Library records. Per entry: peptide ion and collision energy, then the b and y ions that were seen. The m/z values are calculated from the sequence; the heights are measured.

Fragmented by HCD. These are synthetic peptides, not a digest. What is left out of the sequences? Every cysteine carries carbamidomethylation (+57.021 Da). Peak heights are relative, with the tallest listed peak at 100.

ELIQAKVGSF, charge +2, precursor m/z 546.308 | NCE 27
166.09 <21> y_1 | 243.13 <66> b_2 | 253.12 <9> y_2 | 310.14 <3> y_3 | 356.22 <11> b_3 |
368.70 <12> y_7 2+ | 409.21 <5> y_4 | 425.25 <43> y_8 2+ | 481.79 <3> y_9 2+ | 484.28 <5> b_4 |
537.30 <42> y_5 | 555.31 <4> b_5 | 608.34 <95> y_6 | 736.40 <100> y_7 | 782.48 <3> b_7 |
839.50 <3> b_8 | 849.48 <46> y_8 | 926.53 <3> b_9 | 962.57 <1> y_9

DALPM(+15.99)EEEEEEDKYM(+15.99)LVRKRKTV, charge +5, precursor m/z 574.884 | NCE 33
118.09 <100> y_1 | 187.07 <71> b_2 | 211.15 <16> y_5 3+ | 219.13 <54> y_2 | 300.16 <40> b_3 |
397.21 <43> b_4 | 479.96 <10> y_11 3+ | 518.30 <24> y_12 3+ | 561.32 <13> y_13 3+ | 573.86 <14> y_9 2+ |
604.33 <35> y_14 3+ | 647.35 <24> y_15 3+ | 655.39 <44> y_10 2+ | 690.36 <69> y_16 3+ | 719.44 <45> y_11 2+ |
733.38 <19> y_17 3+ | 776.39 <31> y_18 3+ | 841.47 <35> y_13 2+ | 906.00 <19> y_14 2+ | 970.52 <12> y_15 2+

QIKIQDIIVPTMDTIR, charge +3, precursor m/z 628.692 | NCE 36
175.12 <16> y_1 | 242.15 <4> b_2 | 288.20 <2> y_2 | 363.71 <3> b_6 2+ | 370.24 <3> b_3 |
389.25 <19> y_3 | 417.21 <17> y_7 2+ | 483.33 <3> b_4 | 504.28 <4> y_4 | 635.32 <13> y_5 |
726.41 <16> b_6 | 736.37 <24> y_6 | 833.42 <100> y_7 | 839.50 <16> b_7 | 932.49 <15> y_8 |
952.58 <4> b_8 | 1045.57 <7> y_9

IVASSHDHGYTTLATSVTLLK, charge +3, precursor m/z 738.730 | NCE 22
147.11 <8> y_1 | 213.16 <28> b_2 | 260.20 <8> y_2 | 284.20 <5> b_3 | 373.28 <3> y_3 |
424.21 <4> b_8 2+ | 452.72 <4> b_9 2+ | 474.33 <5> y_4 | 534.25 <19> b_10 2+ | 573.40 <9> y_5 |
584.77 <20> b_11 2+ | 635.30 <23> b_12 2+ | 660.43 <21> y_6 | 691.84 <26> b_13 2+ | 727.36 <32> b_14 2+ |
761.48 <28> y_7 | 777.88 <13> b_15 2+ | 810.44 <3> y_15 2+ | 821.40 <4> b_16 2+ | 832.51 <40> y_8 |
870.93 <4> b_17 2+ | 878.97 <6> y_16 2+ | 922.48 <9> y_17 2+ | 945.60 <16> y_9 | 966.00 <13> y_18 2+ |
1001.52 <100> y_19 2+ | 1034.54 <5> b_20 2+ | 1046.65 <14> y_10 | 1051.05 <7> y_20 2+ | 1147.69 <11> y_11 |
1367.78 <4> y_13

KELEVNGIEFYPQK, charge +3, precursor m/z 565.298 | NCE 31
147.11 <12> y_1 | 258.14 <7> b_2 | 268.15 <2> y_4 2+ | 275.17 <5> y_2 | 300.17 <1> b_5 2+ |
341.68 <1> y_5 2+ | 357.20 <5> b_6 2+ | 371.23 <5> b_3 | 372.22 <100> y_3 | 385.71 <9> b_7 2+ |
462.74 <1> y_7 2+ | 500.27 <14> b_4 | 535.29 <26> y_4 | 548.28 <3> y_9 2+ | 599.34 <17> b_5 |
682.36 <33> y_5 | 710.36 <1> b_12 2+ | 713.38 <4> b_6 | 770.40 <46> b_7 | 811.40 <67> y_6 |
883.49 <7> b_8 | 924.48 <3> y_7 | 981.50 <4> y_8 | 1012.53 <5> b_9 | 1095.55 <1> y_9 |
1159.60 <2> b_10 | 1323.66 <1> y_11

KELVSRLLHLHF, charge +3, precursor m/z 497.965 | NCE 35
166.09 <37> y_1 | 258.14 <8> b_2 | 303.15 <100> y_2 | 357.22 <3> b_6 2+ | 371.23 <2> b_3 |
416.23 <12> y_3 | 470.30 <4> b_4 | 470.30 <4> b_8 2+ | 511.80 <7> y_8 2+ | 538.83 <55> b_9 2+ |
553.29 <7> y_4 | 561.33 <13> y_9 2+ | 595.37 <25> b_10 2+ | 617.87 <34> y_10 2+ | 663.90 <4> b_11 2+ |
682.40 <44> y_11 2+ | 779.46 <2> y_6 | 939.60 <8> b_8 | 1022.59 <2> y_8 | 1076.66 <5> b_9 |
1189.74 <4> b_10